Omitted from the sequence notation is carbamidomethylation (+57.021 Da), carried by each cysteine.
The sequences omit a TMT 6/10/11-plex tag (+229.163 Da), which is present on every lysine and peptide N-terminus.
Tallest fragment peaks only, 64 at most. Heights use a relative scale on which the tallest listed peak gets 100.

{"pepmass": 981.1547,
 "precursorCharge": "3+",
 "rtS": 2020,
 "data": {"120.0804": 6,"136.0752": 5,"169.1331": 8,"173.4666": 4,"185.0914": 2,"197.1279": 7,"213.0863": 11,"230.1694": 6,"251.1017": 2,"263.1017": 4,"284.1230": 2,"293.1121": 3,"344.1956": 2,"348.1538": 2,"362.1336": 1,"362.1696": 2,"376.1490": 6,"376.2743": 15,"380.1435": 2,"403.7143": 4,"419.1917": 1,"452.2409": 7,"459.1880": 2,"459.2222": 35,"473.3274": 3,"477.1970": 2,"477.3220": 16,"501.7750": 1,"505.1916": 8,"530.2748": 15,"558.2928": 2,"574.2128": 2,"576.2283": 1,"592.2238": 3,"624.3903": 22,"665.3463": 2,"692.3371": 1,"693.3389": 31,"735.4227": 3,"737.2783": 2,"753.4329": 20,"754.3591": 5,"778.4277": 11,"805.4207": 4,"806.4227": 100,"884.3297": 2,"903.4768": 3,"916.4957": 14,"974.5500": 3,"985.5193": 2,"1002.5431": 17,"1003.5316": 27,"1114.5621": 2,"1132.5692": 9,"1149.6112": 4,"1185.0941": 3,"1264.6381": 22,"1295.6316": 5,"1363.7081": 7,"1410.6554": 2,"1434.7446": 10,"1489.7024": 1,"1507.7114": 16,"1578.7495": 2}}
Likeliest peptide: GQDYLPVFDVAPDYESYEFTK
Confidence in the match: very strong
PTMs: only the fixed ones
Monoisotopic mass: 2940.4475 Da
Intensity explained: 92%
Backbone bonds with an ion: 18 of 20
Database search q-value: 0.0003
Taxon: Chaetomium thermophilum
Neutral mass: 2940.442 Da
Peaks accounted for: y(1) = 376.2743, y(2) = 477.3220, y(3) = 624.3903, y(4) = 753.4329, y(5) = 916.4957, y(6) = 1003.5316, y(7) = 1132.5692, y(8) = 1295.6316, y(9) = 1410.6554, y(10) = 1507.7114, y(10)^2+ = 754.3591, y(11) = 1578.7495, b(3) = 530.2748, b(4) = 693.3389, b(5) = 806.4227, b(6) = 903.4768, b(7) = 1002.5431, b(8) = 1149.6112, b(9) = 1264.6381, b(10) = 1363.7081, b(11) = 1434.7446, y(4)-H2O = 735.4227, y(7)-H2O = 1114.5621, y(10)-H2O = 1489.7024, b(7)-NH3 = 985.5193, a(4) = 665.3463, a(5) = 778.4277, a(7) = 974.5500, PV-CO internal = 169.1331, PD-CO internal = 185.0914, PV internal = 197.1279, PD internal = 213.0863, SY internal = 251.1017, FD internal = 263.1017, APD internal = 284.1230, YE internal = 293.1121, PVF internal = 344.1956, YES-H2O internal = 362.1336, VFD internal = 362.1696, PDY internal = 376.1490, YES internal = 380.1435, PVFD internal = 459.2222, PDYE internal = 505.1916, PVFDV internal = 558.2928, PDYES internal = 592.2238, immonium F = 120.0804, immonium Y = 136.0752, whole tag = 230.1694

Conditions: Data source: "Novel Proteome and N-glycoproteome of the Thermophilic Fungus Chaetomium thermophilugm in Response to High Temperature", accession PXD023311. Sample source (organism): Thermochaetoides thermophila. Recorded for this sample: strain: CGMCC 3.17990; material: mycelium; medium: CCM medium; time: 3 days growth; temperature: 30, 50 and 55 °C mixed in one TMT set; fraction: 13. Enzymatic digestion was performed using trypsin. Note that the data were acquired on Q Exactive Plus with HCD fragmentation.